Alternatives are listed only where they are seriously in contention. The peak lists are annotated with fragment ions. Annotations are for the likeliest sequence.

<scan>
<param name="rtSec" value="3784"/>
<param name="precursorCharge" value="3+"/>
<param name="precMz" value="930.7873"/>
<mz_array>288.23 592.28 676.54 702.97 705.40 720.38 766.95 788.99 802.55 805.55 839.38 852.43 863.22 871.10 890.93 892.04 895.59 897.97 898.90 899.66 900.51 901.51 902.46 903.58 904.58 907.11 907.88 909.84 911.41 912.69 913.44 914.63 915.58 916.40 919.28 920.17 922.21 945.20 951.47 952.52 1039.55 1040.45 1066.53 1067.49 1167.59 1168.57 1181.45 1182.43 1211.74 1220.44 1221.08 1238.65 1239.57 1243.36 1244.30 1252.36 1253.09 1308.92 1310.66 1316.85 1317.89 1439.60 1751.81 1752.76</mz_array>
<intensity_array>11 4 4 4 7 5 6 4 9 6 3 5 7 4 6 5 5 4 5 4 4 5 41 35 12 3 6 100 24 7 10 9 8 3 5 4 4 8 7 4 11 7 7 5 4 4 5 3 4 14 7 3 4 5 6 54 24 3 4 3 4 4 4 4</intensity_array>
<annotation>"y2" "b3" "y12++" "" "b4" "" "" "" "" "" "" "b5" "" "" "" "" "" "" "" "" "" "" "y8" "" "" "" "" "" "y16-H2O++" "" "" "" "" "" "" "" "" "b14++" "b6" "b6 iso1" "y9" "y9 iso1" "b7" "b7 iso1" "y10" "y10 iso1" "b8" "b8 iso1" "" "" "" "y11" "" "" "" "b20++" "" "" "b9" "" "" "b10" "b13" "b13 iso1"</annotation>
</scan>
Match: [TMTpro]-ASEIM[Oxidation]VDDEELAQHPATTEDIR (prob. 99%)
Mods: a TMTpro tag on the N-terminus and oxidation on M5 | Mass error: +1.8 ppm | Matched intensity: 39% | Cleavages seen: 13 of 21 | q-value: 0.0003 | From protein: pre-rRNA 2'-O-ribose RNA methyltransferase FTSJ3 (FTSJ3, Q8IY81) | Species: Homo sapiens | Measured neutral mass: 2789.340 Da | Order taken from the database: A1-E3, P15-D20, I21-R22

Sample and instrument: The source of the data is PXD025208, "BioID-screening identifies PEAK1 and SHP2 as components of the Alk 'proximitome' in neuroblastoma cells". Organism(s): Homo sapiens. Conditions of this sample: strain: neuroblastoma cell line expressing inducible ALK-BirA*; material: cells; extract: streptavidin pull-down of biotinylated proteins. Digestion was done with trypsin. The instrument was Orbitrap Fusion Lumos, and the fragmentation method was CID. Fragment masses are of low resolution, good to about 0.5 m/z.